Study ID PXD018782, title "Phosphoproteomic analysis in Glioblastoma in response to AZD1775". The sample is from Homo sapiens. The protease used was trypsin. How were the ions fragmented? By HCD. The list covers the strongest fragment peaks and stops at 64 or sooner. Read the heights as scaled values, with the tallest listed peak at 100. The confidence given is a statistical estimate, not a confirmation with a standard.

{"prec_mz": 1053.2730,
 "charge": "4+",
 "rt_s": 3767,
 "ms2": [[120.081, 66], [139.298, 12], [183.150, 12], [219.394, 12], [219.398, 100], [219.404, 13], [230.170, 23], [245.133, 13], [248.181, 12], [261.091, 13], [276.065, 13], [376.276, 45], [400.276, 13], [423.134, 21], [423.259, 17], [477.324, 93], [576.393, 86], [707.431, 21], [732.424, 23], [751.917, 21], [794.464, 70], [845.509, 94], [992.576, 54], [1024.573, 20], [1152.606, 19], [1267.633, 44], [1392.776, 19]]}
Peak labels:
120.081  F immonium
230.170  cleaved tag
245.133  internal MI
261.091  internal EM
276.065  internal C[+57.0215]D
376.276  y1
400.276  b2
423.134  internal FC[+57.0215]D
477.324  y2
576.393  y3
707.431  y4
732.424  b5
751.917  y12-H2O++
794.464  y5
845.509  b6
992.576  b7
1024.573  y7
1152.606  b8
1267.633  b9
1392.776  y11
Hits: {"[+229.1629]-GLFGQLFC[+57.0215]DFGEEMILTDSNGEQPLSAMVSMVTK[+229.1629]": "90%"}
PTMs: a TMT 6/10/11-plex tag on the N-terminus, carbamidomethylation on C8 and a TMT 6/10/11-plex tag on K34
Calculated mass: 4209.0548 Da
Bonds covered: 13 of 33
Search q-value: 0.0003